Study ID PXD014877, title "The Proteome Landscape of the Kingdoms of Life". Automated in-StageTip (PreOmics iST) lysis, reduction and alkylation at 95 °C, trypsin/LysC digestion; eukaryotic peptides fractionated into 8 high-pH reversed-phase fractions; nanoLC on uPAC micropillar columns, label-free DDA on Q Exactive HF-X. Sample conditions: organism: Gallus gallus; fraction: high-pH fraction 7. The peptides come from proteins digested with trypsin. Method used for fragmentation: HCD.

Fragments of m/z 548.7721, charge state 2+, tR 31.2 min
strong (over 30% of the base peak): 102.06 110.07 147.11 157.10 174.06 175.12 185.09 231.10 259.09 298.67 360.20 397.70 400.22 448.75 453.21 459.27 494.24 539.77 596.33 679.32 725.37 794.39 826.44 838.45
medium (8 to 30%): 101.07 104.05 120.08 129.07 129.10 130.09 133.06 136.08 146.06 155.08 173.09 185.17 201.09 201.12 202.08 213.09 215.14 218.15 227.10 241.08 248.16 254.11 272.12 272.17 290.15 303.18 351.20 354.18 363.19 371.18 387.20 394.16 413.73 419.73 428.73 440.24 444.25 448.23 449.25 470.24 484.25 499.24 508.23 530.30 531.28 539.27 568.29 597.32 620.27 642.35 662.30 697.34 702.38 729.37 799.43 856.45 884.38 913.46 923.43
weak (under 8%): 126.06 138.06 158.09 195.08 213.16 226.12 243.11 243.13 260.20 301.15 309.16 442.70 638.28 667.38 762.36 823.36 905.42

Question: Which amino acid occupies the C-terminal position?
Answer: Arginine, R.

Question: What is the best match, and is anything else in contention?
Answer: EEIEHVANR
Match probability: 99%

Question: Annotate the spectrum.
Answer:
| m/z | ion |
|---|---|
| 175.12 | y1 |
| 360.20 | y3 |
| 459.27 | y4 |
| 596.33 | y5 |
| 298.67 | y5(2+) |
| 725.37 | y6 |
| 363.19 | y6(2+) |
| 838.45 | y7 |
| 419.73 | y7(2+) |
| 484.25 | y8(2+) |
| 259.09 | b2 |
| 638.28 | b5 |
| 158.09 | y1-NH3 |
| 241.08 | b2-H2O |
| 620.27 | b5-H2O |
| 102.06 | a1 |
| 231.10 | a2 |
| 539.77 | parent-H2O(2+) |
| 110.07 | imm. H |

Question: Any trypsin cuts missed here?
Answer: No, none.